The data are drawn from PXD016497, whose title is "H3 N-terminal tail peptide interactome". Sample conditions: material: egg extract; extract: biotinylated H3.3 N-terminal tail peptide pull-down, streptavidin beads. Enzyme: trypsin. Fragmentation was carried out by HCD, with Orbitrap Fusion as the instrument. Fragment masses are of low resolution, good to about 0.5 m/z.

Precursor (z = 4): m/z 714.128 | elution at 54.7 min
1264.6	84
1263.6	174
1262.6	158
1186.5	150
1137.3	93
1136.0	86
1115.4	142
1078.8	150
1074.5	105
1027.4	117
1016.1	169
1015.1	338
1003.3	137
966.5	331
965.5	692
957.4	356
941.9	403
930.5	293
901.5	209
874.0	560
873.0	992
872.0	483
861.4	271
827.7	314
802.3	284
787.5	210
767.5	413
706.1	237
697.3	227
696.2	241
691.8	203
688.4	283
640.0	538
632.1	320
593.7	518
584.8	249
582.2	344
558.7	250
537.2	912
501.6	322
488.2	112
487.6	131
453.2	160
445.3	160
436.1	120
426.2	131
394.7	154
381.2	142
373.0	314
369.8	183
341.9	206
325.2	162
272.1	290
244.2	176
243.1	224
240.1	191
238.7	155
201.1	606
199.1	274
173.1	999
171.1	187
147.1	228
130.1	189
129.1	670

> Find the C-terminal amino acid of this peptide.
Lysine (K)

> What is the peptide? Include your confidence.
TVATPLNQVANPNSAIFGGAKPREGSEK - 0.99

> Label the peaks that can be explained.
ion	m/z
y1-H2O	129.1
y1	147.1
a2	173.1
b2	201.1
b3	272.1
b4	373.0
y13++ or y6-NH3	688.4
y15++	767.5
b16-H2O++	787.5
y7	802.3
y24+++	827.7
y17++	873.0
y8	930.5
y19++	965.5
y20++	1015.1
y11	1115.4
y22++	1136.0
y12	1262.6

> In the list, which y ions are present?
y1, y7, y8, y11, y12, y15, y17, y19, y20, y22 and y24.

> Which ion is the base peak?
For m/z 173.1, the assignment is a2: the first 2 residues (TV), charge 1+, minus CO.

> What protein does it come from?
Eukaryotic translation initiation factor 4H (eif4h.S, Q6PAA5), residues 219 to 246.

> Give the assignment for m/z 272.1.
The peak at m/z 272.1 is assigned to b3, which represents the first 3 residues (TVA), charge 1+.